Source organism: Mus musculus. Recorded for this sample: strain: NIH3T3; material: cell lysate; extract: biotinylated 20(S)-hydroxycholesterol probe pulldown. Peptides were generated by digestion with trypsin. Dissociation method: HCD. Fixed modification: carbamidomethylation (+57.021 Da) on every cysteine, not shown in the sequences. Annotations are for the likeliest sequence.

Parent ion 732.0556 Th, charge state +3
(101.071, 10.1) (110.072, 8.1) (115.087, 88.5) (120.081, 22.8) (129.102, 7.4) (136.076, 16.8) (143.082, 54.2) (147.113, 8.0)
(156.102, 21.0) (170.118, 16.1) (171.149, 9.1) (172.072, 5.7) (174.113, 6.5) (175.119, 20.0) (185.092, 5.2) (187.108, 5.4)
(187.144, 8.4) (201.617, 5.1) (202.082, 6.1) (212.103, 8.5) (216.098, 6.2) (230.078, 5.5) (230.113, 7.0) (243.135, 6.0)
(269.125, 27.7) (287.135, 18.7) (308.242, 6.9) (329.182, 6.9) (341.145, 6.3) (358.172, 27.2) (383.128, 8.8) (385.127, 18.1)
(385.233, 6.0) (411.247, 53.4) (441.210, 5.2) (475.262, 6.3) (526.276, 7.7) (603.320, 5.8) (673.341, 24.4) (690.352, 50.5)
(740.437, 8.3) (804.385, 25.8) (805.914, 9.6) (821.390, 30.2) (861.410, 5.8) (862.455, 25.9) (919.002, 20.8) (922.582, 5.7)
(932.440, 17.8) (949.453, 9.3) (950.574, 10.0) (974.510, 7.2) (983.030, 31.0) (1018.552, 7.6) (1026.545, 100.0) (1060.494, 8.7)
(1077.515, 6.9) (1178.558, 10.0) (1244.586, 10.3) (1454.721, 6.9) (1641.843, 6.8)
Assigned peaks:
ion	m/z
y18++	1026.545
a1	115.087
b1	143.082
y3	411.247
y17++	983.030
b3-H2O	269.125
b4	358.172
y14++	862.455
y6	804.385
y5	673.341
imm F	120.081
y15++	919.002
y1	175.119
b3	287.135
y7	932.440
y10	1244.586
imm Q	101.071
b9	950.574
y13++	805.914
y8	1060.494
b2-H2O	212.103
b7	740.437
imm H	110.072
y4	526.276
y17-NH3++	974.510
b2	230.113
y12	1454.721
int SGAL	329.182
int SQ	216.098
a9	922.582
int PSQQ	441.210
int PS	185.092
Peptide matches:
- [Carbamyl]-VSGALIRPLPSQQMFDHVR, 0.90
Formula: C96H156N30O27S
Theoretical neutral mass: 2193.1477 Da
Error: -1.2 ppm
Bond coverage: 15 of 18
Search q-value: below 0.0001
Protein's organism: Mus musculus
Measured neutral mass: 2193.145 Da
Order taken from the database: P8-L9, P10-S11, H17-V18